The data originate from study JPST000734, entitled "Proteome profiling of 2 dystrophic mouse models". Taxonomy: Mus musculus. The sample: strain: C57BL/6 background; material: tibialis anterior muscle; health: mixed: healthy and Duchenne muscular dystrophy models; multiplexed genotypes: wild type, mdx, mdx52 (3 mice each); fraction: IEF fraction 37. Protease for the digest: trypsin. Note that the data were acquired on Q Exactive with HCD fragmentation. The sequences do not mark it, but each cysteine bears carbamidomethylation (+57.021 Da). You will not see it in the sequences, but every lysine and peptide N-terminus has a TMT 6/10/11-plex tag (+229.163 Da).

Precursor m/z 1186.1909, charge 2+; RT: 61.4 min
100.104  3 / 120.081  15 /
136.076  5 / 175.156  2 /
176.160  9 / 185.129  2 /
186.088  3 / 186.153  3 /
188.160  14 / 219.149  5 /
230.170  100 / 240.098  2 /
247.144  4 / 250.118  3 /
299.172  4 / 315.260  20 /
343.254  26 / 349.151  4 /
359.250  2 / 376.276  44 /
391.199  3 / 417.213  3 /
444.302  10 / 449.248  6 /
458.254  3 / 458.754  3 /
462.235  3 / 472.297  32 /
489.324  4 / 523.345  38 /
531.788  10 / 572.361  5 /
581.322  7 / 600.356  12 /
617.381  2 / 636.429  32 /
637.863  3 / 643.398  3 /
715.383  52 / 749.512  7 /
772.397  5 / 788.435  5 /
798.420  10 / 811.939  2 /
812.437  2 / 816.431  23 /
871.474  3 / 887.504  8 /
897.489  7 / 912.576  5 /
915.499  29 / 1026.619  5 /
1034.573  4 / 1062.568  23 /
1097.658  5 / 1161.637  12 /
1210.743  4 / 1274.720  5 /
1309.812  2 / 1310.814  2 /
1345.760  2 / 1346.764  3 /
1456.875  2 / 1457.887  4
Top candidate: LEQDTVFVLANYILFK
Probability: 99%
Calculated mass: 2370.3605 Da
Error: +2.9 ppm
Cleavages seen: 15 of 15
From protein: Alpha-1-antitrypsin 1-5 (Serpina1e, Q00898)
Protein positions: 194-209
Measured neutral mass: 2370.367 Da
Order not fixed by the main ion series: none
Identified fragments: imm. F at 120.081, imm. Y at 136.076, int LA at 185.129, int AN at 186.088, int VF-CO at 219.149, tag ion at 230.170, int VF at 247.144, int LAN at 299.172, a1 at 315.260, b1 at 343.254, int ANY at 349.151, y1-NH3 at 359.250, y1 at 376.276, int NYI at 391.199, a2 at 444.302, int LANY at 462.235, b2 at 472.297, y2 at 523.345, a3 at 572.361, b3 at 600.356, y3 at 636.429, b4 at 715.383, y4 at 749.512, a5 at 788.435, b5-H2O at 798.420, b5 at 816.431, a6 at 887.504, b6-H2O at 897.489, y5 at 912.576, b6 at 915.499, y6 at 1026.619, a7 at 1034.573, b7 at 1062.568, y7 at 1097.658, b8 at 1161.637, y8 at 1210.743, b9 at 1274.720, y9 at 1309.812, y9 isotope at 1310.814, b10 at 1345.760, b10 isotope at 1346.764, y10 at 1456.875